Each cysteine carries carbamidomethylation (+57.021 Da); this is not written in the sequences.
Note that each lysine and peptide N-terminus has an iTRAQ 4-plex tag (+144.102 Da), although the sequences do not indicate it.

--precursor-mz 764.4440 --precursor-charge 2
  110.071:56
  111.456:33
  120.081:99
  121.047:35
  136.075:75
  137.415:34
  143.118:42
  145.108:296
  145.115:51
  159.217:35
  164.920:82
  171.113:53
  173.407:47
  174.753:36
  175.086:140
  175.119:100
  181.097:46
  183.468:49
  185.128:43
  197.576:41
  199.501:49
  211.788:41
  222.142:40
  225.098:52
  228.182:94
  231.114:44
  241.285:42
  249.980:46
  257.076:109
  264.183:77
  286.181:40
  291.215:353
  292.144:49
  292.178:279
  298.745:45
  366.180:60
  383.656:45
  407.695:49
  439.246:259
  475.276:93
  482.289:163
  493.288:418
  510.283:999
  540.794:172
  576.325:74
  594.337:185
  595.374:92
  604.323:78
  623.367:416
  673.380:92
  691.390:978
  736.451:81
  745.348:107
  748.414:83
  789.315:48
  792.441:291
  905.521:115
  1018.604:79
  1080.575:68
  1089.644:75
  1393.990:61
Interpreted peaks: 120.081 immonium F; 145.108 cleaved tag; 185.128 internal AL; 264.183 a_1; 291.215 y_1; 292.178 b_1; 439.246 b_2; 475.276 y_2-H2O; 482.289 a_3; 493.288 y_2; 510.283 b_3; 576.325 y_3-H2O; 594.337 y_3; 595.374 a_4; 623.367 b_4; 673.380 y_4-H2O; 691.390 y_4; 736.451 b_5; 792.441 y_5; 905.521 y_6; 1018.604 y_7; 1089.644 y_8
Shortlist:
1. FFALLTPTW(+15.99)K	probable
PTMs: oxidation on W9; Calculated monoisotopic mass: 1526.8741 Da; Matched intensity: 70%; Species: Mus musculus

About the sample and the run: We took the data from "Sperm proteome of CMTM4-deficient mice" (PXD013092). Taxonomy: Mus musculus. Recorded for this sample: material: sperm; itraq mix: Cmtm4 knockout and wild type. The enzyme used for digestion was trypsin. Spectra were acquired on Q Exactive.